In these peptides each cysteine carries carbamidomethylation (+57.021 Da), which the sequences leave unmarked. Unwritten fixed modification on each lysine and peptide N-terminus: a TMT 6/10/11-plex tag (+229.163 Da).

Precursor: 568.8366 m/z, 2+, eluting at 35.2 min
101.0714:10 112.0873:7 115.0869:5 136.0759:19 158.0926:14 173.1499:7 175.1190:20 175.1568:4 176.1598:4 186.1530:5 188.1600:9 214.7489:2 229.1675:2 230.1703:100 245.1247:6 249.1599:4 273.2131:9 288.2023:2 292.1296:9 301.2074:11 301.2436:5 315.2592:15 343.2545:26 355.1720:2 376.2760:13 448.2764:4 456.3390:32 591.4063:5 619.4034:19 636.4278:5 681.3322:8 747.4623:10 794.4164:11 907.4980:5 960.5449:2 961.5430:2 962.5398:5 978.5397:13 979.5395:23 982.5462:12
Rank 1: LLYQQSR [99%]
Modifications: only the fixed ones
Error: +3.0 ppm
Matched intensity: 66%
Protein: Ryanodine receptor 1 (Ryr1, E9PZQ0)
Residues: 3766-3772
Species: Mus musculus
Precursor neutral mass: 1135.659 Da
Fragment annotation:
101.0714: imm Q
112.0873: imm R-NH3
136.0759: imm Y
158.0926: y1-NH3
175.1190: y1
230.1703: cleaved tag
245.1247: y2-NH3
292.1296: internal YQ
315.2592: a1
343.2545: b1
456.3390: b2
591.4063: a3
619.4034: b3
681.3322: y5
747.4623: b4
794.4164: y6

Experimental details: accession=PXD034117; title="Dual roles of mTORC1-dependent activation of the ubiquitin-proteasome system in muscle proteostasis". Taxonomy: Mus musculus. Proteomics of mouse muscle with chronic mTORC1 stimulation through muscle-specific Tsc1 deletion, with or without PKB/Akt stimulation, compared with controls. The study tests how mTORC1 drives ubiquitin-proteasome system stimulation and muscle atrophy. Recorded for this sample: material: skeletal muscle. The peptides come from proteins digested with trypsin. Instrument for these spectra: Q Exactive HF.